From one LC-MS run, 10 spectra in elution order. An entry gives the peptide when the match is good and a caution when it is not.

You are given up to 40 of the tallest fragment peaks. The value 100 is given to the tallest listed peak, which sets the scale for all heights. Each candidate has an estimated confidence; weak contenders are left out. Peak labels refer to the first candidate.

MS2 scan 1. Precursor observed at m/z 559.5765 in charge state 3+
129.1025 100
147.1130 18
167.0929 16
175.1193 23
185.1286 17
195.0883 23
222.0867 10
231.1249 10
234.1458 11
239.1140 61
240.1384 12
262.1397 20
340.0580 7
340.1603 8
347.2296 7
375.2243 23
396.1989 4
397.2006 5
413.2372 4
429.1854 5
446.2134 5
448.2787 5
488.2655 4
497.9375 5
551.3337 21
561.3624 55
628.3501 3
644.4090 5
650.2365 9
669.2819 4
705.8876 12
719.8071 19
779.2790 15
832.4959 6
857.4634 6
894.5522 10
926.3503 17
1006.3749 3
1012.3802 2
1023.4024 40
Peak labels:
147.1130,y1 +K
262.1397,y2 +D
926.3503,y8
1023.4024,y9 +P
669.2819,y12++ +GEK
719.8071,y13++ +T
239.1140,b2 +TH
340.1603,b3 +T
129.1025,y1-H2O
1006.3749,y9-NH3
Peptide candidates:
* THTGEKPYACSHCDK [probable]

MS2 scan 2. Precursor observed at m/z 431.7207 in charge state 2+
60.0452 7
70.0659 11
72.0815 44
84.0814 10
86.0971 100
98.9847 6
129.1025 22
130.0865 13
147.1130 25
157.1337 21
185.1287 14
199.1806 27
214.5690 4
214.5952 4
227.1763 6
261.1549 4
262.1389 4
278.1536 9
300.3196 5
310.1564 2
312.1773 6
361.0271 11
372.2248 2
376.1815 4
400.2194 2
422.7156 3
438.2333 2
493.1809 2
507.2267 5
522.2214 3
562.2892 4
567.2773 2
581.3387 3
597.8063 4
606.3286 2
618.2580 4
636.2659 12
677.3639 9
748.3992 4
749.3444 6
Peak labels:
147.1130,y1 +K
262.1389,y2 +D
376.1815,y3 +N
507.2267,y4 +M
636.2659,y5 +E
749.3444,y6 +L
227.1763,b2 +LL
129.1025,y1-H2O
130.0865,y1-NH3
618.2580,y5-H2O
199.1806,a2
422.7156,prec-H2O++
84.0814,Imm-K-NH3
86.0971,Imm-L/I
Peptide candidates:
* LLEMNDK [confident]
Likely interfering peptide: LAAGSAIMK [z=2] - b2 185.1287, y2 278.1536, b5 400.2194, y6 606.3286, y7 677.3639, y8 748.3992

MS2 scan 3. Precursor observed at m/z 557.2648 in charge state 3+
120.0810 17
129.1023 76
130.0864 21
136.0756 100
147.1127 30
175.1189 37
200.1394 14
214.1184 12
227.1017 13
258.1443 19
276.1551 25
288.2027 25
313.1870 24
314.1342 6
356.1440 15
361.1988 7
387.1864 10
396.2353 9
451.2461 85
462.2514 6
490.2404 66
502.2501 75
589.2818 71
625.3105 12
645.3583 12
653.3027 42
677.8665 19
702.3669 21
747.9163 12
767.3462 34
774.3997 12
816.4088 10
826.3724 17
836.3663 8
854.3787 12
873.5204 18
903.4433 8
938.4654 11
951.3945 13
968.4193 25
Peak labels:
147.1127,y1 +K
276.1551,y2 +E
502.2501,y4 +PE
589.2818,y5 +S
702.3669,y6 +I
816.4088,y7 +N
903.4433,y8 +S
361.1988,b3 +RFG
490.2404,b4 +E
653.3027,b5 +Y
767.3462,b6 +N
854.3787,b7 +S
968.4193,b8 +N
129.1023,y1-H2O
130.0864,y1-NH3
258.1443,y2-H2O
387.1864,y3-H2O
836.3663,b7-H2O
951.3945,b8-NH3
625.3105,a5
227.1017,internal PE
314.1342,internal SPE
356.1440,internal PEE
120.0810,Imm-F
136.0756,Imm-Y
Peptide candidates:
* RFGEYNSNISPEEK [confident]

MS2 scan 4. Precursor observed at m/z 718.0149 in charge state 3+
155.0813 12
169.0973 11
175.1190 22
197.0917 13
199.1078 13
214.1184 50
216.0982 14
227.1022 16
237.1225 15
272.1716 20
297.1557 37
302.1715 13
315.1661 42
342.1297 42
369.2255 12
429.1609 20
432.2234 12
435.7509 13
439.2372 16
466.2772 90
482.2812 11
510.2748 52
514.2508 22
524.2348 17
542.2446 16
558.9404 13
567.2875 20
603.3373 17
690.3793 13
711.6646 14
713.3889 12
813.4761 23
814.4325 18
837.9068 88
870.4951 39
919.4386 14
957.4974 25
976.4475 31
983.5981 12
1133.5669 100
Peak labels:
1133.5669,y10
567.2875,y10++
837.9068,y15++
919.4386,y16++ +Y
214.1184,b2 +VN
315.1661,b3 +T
197.0917,b2-NH3
297.1557,b3-H2O
302.1715,internal STI
342.1297,internal PED
429.1609,internal PEDS
542.2446,internal PEDSL
Peptide candidates:
* VNTYPEDSLPDEEKSSTIK [possible]

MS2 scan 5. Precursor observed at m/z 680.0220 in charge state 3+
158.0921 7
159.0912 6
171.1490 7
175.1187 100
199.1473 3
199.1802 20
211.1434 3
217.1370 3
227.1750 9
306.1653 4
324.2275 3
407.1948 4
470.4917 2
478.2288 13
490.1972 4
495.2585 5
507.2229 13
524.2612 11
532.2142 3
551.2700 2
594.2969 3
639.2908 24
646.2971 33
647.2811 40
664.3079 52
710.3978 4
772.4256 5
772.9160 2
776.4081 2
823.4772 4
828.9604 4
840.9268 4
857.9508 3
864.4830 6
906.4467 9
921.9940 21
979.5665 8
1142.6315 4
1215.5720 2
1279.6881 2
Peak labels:
175.1187,y1 +R
306.1653,y5++
710.3978,y6 +V
823.4772,y7 +I
979.5665,y9 +GV
1142.6315,y10 +Y
1279.6881,y11 +H
840.9268,y15++
906.4467,y16++ +M
227.1750,b2 +LL
1215.5720,b11
158.0921,y1-NH3
594.2969,y5-NH3
199.1802,a2
Peptide candidates:
* LLMSDAQHYGVIVPHTTR [confident]

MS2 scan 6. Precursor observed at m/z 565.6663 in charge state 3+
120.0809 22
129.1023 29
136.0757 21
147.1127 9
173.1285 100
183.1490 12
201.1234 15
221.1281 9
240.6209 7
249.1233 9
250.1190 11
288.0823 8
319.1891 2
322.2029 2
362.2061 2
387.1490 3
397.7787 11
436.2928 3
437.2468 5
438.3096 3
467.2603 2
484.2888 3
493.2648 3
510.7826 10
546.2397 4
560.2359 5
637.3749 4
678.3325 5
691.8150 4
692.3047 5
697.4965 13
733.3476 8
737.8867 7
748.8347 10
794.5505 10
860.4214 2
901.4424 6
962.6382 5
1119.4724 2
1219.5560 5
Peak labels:
147.1127,y1 +K
697.4965,y6
794.5505,y7 +P
397.7787,y7++
962.6382,y9 +PA
288.0823,b3 +DDG
387.1490,b4 +V
733.3476,b7 +FKA
901.4424,b9 +PA
129.1023,y1-H2O
436.2928,internal PPLK
438.3096,internal PLKV
120.0809,Imm-F
Peptide candidates:
* DDGVFKAPAPPLKVIK [probable]

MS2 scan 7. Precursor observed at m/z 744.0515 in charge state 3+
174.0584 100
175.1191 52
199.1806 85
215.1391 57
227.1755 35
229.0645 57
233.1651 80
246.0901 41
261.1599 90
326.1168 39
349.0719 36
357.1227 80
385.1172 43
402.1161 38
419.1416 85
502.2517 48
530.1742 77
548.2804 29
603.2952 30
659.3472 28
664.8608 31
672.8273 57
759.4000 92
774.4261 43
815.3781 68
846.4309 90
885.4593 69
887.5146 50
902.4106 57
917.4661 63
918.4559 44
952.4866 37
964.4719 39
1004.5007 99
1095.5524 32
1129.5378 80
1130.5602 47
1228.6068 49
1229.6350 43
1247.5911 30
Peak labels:
175.1191,y1 +R
759.4000,y7
846.4309,y8 +S
917.4661,y9 +A
1004.5007,y10 +S
1095.5524,b12-H2O
548.2804,b12-H2O++
Peptide candidates:
* EGGGRNIISAASLSASPTELGSR [possible]
Likely interfering peptide: IFVGGLSPDTPEEK [z=2] - b2 261.1599, y4 502.2517, y5 603.2952, y7 815.3781, y8 902.4106, y11 1129.5378, y12 1228.6068

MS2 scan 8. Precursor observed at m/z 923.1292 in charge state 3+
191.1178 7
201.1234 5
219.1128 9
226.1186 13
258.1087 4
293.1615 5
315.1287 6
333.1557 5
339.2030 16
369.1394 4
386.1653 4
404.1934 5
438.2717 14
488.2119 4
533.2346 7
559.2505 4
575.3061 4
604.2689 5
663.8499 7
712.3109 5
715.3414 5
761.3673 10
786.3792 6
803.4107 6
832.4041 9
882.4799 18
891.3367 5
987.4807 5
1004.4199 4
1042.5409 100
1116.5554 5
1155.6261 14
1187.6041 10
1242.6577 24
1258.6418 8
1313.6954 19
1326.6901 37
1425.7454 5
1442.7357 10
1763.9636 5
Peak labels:
1116.5554,y10
1326.6901,y12 +PI
663.8499,y12++
1425.7454,y13 +V
1763.9636,y16 +PQL
882.4799,y16++
201.1234,b2 +VT
891.3367,b8
1004.4199,b9 +I
339.2030,internal IPQ
438.2717,internal PQLV
Peptide candidates:
* VTEECEEAIPQLVPIGETPDKENVK [probable]

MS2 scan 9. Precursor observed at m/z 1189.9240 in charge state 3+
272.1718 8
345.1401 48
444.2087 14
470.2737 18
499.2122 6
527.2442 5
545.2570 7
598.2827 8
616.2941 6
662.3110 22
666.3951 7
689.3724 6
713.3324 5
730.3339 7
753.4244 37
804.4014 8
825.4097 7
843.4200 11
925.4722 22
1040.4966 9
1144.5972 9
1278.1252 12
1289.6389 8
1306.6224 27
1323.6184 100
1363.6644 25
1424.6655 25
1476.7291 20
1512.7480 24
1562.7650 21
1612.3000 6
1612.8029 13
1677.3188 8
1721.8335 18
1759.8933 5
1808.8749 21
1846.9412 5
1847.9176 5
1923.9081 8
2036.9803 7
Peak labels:
272.1718,y2 +PR
470.2737,y4 +PT
666.3951,y6 +PV
753.4244,y7 +S
925.4722,y9 +GD
1040.4966,y10 +D
1323.6184,y13 +PGE
662.3110,y13++
1424.6655,y14 +T
1721.8335,y17 +PSL
1808.8749,y18 +S
1923.9081,y19 +D
2036.9803,y20 +L
1278.1252,y25++
1306.6224,y26++ +G
1476.7291,y30++
1562.7650,y32++ +TA
1612.3000,y33++ +V
345.1401,b3 +SQE
444.2087,b4 +V
545.2570,b5 +T
616.2941,b6 +A
730.3339,b8 +GG
843.4200,b9 +I
1759.8933,b18
1846.9412,b19 +S
527.2442,b5-H2O
598.2827,b6-H2O
825.4097,b9-H2O
1612.8029,y33++ 13C
Peptide candidates:
* SQEVTAGGILGPGNHLLDSPSLTPGEDGDSPVPTPR [confident]

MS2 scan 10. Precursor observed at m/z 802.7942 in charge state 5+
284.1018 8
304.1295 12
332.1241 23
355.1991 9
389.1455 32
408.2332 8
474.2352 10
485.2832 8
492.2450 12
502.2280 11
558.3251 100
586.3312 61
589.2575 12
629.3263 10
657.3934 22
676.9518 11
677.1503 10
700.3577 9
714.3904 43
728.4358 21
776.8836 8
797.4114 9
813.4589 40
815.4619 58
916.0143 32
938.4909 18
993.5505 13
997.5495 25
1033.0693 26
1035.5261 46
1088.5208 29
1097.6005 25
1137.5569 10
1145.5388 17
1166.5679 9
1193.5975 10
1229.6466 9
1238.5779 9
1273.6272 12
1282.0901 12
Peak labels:
558.3251,y5
657.3934,y6 +V
728.4358,y7 +A
815.4619,y8 +S
408.2332,y8++
1229.6466,y11 +WDI
332.1241,b3-H2O
389.1455,b4-H2O
502.2280,b5-H2O
589.2575,b6-H2O
355.1991,internal PKE
Peptide candidates:
* EGYGLSWNPNLSGHLLSASDDHTICLWDISAVPKEGK [possible]

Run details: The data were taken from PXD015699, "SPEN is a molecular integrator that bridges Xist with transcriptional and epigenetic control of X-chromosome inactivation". The analysed material came from Mus musculus. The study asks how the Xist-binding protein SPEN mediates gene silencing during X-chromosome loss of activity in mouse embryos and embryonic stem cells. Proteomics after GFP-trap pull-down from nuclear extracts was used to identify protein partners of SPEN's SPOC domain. Experimental condition: material: nuclear extract; extract: GFP-trap immunoprecipitate. Digestion of the proteins employed trypsin. Acquisition: HCD on Q Exactive HF-X.